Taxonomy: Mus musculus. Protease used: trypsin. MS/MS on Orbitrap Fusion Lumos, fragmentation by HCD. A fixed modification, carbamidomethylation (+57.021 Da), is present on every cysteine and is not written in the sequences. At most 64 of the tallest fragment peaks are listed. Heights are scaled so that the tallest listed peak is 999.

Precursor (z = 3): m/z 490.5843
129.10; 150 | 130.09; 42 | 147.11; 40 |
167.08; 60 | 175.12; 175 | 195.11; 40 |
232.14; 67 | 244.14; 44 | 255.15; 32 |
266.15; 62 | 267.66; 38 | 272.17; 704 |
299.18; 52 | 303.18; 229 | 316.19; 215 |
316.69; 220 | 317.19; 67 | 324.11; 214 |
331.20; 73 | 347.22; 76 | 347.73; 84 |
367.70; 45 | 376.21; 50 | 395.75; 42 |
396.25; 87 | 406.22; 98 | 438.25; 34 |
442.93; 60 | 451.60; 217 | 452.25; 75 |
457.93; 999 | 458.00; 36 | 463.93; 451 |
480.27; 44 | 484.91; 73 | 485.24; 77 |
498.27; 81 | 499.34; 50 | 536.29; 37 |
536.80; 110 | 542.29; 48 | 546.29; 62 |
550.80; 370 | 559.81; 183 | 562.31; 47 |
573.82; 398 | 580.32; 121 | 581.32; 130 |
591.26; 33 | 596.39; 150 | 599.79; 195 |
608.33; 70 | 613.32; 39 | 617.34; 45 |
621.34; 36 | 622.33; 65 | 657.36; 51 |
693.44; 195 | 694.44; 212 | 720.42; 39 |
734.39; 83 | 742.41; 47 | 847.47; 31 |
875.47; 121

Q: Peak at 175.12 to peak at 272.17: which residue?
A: The distance between the peaks is 97.05, which fits the residue mass of proline (P), 97.05.

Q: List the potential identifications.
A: RS(ph)PLGQPRPEPR
Confidence in the match: 99%

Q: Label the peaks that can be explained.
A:
175.12	y1
255.15	y2-NH3
272.17	y2
324.11	b2
367.70	y6-NH3²⁺
376.21	y6²⁺
457.93	parent-H3PO4³⁺
484.91	parent-NH3³⁺
485.24	parent-NH3³⁺ M+1
498.27	y4
550.80	b10-H3PO4²⁺
573.82	y10²⁺
591.26	b5
599.79	b10²⁺
608.33	y11-H3PO4²⁺
621.34	b6-H3PO4
734.39	y6-NH3

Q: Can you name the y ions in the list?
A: y1, y2, y4, y6 and y10.

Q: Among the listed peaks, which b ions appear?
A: b2, b5 and b10.

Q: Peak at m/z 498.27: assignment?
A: The peak at m/z 498.27 belongs to y4, i.e. the last 4 residues (PEPR), charge 1+.